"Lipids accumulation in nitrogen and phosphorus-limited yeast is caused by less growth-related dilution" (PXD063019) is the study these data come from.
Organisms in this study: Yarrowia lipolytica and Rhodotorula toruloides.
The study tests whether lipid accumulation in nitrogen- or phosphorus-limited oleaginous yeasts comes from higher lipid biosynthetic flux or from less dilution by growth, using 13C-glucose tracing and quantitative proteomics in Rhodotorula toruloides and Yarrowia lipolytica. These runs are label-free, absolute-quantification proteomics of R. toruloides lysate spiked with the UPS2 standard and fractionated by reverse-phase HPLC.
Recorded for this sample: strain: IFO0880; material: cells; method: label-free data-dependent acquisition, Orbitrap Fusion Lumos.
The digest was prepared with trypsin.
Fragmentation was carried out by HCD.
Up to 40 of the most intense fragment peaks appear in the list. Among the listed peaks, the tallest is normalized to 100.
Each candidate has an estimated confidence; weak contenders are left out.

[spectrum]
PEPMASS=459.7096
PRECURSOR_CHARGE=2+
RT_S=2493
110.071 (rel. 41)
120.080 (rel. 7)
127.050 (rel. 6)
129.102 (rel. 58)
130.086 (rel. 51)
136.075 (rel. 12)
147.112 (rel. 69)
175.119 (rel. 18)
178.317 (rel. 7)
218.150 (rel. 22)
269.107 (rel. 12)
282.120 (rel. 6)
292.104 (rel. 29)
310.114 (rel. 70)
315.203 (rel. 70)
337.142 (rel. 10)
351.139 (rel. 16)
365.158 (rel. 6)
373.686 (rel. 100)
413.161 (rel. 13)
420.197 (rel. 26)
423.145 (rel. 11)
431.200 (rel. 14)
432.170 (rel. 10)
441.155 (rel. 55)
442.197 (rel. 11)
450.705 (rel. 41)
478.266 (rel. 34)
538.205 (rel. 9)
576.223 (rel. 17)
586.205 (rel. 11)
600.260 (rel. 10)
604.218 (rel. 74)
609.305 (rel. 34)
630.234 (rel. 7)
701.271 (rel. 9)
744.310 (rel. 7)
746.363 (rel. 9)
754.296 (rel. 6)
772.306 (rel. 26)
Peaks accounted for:
y6²⁺: 373.69
b5: 604.22
b3: 310.11
y3: 315.20
y1: 147.11
y1-H2O: 129.10
b4: 441.16
y1-NH3: 130.09
prec-H2O²⁺: 450.71
H immonium: 110.07
y4: 478.27
y5: 609.31
b3-H2O: 292.10
b7: 772.31
y2: 218.15
a5: 576.22
b6²⁺: 351.14
y7²⁺: 431.20
a4: 413.16
int. HM: 269.11
Y immonium: 136.08
b5-H2O: 586.21
b4-H2O: 423.15
int. HMY: 432.17
b6: 701.27
y6: 746.36
a7: 744.31
a3: 282.12
b7-H2O: 754.30
ID: GDHMYPAK (confident, 99%)
Modifications: none
Chemical formula: C40H59N11O12S
Monoisotopic mass: 917.4065 Da
Error: -2.1 ppm
Explained intensity: 89%
Cleavages seen: 7 of 7
Termini: one end was not made by the enzyme
Residues whose order the peaks leave open: none